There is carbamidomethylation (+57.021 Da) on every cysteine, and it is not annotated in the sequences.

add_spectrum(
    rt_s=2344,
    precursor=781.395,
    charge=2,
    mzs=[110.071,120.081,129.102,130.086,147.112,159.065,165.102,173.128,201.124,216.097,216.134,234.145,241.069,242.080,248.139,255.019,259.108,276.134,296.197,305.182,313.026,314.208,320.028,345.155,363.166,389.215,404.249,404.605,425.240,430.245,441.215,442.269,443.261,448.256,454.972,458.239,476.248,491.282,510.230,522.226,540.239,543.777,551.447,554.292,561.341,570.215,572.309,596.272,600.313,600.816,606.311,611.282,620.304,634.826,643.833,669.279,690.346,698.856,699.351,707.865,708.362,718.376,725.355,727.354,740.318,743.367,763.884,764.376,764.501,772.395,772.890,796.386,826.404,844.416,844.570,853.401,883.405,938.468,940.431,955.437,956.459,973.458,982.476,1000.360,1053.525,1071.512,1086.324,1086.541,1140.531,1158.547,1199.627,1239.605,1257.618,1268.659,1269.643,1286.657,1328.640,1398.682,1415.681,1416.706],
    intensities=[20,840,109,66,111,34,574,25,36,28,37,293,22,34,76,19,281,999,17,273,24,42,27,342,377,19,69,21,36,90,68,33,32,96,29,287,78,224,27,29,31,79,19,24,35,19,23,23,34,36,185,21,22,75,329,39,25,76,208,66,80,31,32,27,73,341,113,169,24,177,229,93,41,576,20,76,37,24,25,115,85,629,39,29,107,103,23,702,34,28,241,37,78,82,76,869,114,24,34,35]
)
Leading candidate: FQSLLETHDSVASK
Assignment confidence: 99%
Other contenders: none
Molecular formula: C68H108N18O24; Explained intensity: 80%; Protein: MAGUK p55 subfamily member 2 (MPP2, Q14168); Location: 124-137; Protein's organism: Homo sapiens; Neutral mass: 1560.775 Da
Assignments:
mz,ion
147.11,y1
234.15,y2
305.18,y3
404.25,y4
491.28,y5
606.31,y6
743.37,y7
844.42,y8
973.46,y9
1086.54,y10
543.78,y10++
1199.63,y11
600.31,y11++
1286.66,y12
643.83,y12++
707.87,y13++
276.13,b2
363.17,b3
476.25,b4
718.38,b6
1071.51,b9
1158.55,b10
1257.62,b11
1328.64,b12
1415.68,b13
129.10,y1-H2O
130.09,y1-NH3
216.13,y2-H2O
725.36,y7-H2O
826.40,y8-H2O
1268.66,y12-H2O
1269.64,y12-NH3
634.83,y12-H2O++
698.86,y13-H2O++
259.11,b2-NH3
345.16,b3-H2O
458.24,b4-H2O
572.31,b5-NH3
938.47,b8-H2O
1140.53,b10-H2O
1239.61,b11-H2O
620.30,b11-H2O++
248.14,a2
448.26,a4
772.40,parent-H2O++
772.89,parent-NH3++
173.13,int(SL-CO)
201.12,int(SL)
216.10,int(QS)
296.20,int(SLL-H2O)
314.21,int(SLL)
442.27,int(QSLL)
110.07,imm(H)
120.08,imm(F)
600.82,y11++ isotope
708.36,y13++ isotope

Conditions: The biological source of the sample is Homo sapiens. The fragments were produced by HCD.